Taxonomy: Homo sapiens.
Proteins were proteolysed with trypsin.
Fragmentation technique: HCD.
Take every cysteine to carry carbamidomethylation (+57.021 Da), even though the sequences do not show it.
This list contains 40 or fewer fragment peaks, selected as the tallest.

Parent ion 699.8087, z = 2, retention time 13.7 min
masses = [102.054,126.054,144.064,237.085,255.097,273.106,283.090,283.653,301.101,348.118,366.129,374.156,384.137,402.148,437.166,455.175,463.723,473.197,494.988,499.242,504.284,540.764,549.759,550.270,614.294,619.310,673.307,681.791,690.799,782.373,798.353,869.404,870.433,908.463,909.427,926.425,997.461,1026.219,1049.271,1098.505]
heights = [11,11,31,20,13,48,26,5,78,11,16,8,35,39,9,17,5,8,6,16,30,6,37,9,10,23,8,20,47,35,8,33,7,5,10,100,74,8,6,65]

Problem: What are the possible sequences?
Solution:
  [Acetyl]-EETAGSYDSRNK	secure, 99%

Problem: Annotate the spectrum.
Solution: 102.054 imm E; 144.064 a1; 273.106 a2; 283.090 b2-H2O; 301.101 b2; 348.118 int SYD-H2O; 366.129 int SYD; 374.156 a3; 384.137 b3-H2O; 402.148 b3; 455.175 b4-H2O; 504.284 y4; 549.759 y10++; 619.310 y5; 690.799 prec-H2O++; 782.373 y6; 869.404 y7; 926.425 y8; 997.461 y9; 1098.505 y10

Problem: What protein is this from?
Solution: Protein diaphanous homolog 1 (DIAPH1, O60610), residues 203 to 214.

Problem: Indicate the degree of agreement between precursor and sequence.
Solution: We calculate m/z 699.8102, so the error is -2.2 ppm.

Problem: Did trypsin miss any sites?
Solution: Total missed: 1 (after R10).

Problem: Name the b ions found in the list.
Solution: b2 and b3.